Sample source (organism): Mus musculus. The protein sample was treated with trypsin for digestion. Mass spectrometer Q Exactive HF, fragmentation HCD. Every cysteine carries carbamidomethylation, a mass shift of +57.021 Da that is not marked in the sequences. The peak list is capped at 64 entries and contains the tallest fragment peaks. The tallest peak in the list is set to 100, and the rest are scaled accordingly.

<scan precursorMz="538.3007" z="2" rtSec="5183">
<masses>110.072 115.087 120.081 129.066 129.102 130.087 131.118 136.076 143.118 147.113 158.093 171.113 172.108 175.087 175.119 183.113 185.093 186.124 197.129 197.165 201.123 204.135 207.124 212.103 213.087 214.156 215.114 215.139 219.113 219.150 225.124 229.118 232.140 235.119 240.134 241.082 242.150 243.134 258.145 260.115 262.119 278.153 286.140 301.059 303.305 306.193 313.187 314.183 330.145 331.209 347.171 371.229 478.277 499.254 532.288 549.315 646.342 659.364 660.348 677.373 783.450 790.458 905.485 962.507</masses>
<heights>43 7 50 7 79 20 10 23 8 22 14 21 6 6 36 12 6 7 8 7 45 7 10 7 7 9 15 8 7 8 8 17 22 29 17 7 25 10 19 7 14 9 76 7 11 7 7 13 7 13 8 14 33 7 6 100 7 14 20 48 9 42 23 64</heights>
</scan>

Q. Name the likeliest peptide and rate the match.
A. IGDLQAFVGR, probability 0.99

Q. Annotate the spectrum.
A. immonium F = 120.08 | a2 = 143.12 | y1-NH3 = 158.09 | b2 = 171.11 | y1 = 175.12 | int(DL-CO) = 201.12 | int(LQ-CO) = 214.16 | y2-NH3 = 215.11 | int(AF) = 219.11 | int(DL) = 229.12 | y2 = 232.14 | int(LQ) = 242.15 | a3 = 258.15 | b3 = 286.14 | int(LQA) = 313.19 | y3-NH3 = 314.18 | y3 = 331.21 | int(QAF) = 347.17 | y4 = 478.28 | y5-NH3 = 532.29 | y5 = 549.32 | y6-NH3 = 660.35 | y6 = 677.37 | y7 = 790.46 | y8 = 905.49 | y9 = 962.51

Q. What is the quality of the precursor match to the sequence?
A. Using the theoretical m/z of 538.2984, one obtains an error of +4.3 ppm.

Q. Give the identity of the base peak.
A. The ion y5 accounts for m/z 549.315: the last 5 residues (AFVGR), charge 1+.

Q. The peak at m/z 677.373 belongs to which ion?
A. m/z 677.373 is identified as y6, representing the last 6 residues (QAFVGR), charge 1+.

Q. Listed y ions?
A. y1, y2, y3, y4, y5, y6, y7, y8 and y9.